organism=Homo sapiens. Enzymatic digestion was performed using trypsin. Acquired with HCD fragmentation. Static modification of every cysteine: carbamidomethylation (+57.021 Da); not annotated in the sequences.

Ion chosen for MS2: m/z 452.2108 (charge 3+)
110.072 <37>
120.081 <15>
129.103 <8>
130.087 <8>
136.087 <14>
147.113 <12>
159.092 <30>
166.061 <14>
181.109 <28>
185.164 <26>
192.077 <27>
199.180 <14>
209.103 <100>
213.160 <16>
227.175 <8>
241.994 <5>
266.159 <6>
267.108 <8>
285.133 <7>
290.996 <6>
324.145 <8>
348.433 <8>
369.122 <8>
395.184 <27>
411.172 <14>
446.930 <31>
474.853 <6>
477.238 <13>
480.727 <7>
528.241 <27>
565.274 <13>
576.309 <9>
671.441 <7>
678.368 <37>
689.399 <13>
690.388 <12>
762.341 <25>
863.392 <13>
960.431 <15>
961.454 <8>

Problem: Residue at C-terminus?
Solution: K = lysine.

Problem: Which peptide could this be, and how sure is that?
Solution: {"AHWPTSFHEDK": "99%"}

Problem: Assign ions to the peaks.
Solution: 110.072 imm H | 120.081 imm F | 129.103 y1-H2O | 130.087 y1-NH3 | 147.113 y1 | 159.092 imm W | 181.109 a2 | 209.103 b2 | 267.108 internal HE | 285.133 internal FH | 324.145 internal HW | 395.184 b3 | 480.727 y8++ | 528.241 y4 | 762.341 y6 | 863.392 y7 | 960.431 y8

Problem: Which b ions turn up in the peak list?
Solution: b2 and b3.

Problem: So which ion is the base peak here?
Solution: Assignment for m/z 209.103: b2, i.e. the first 2 residues (AH), charge 1+.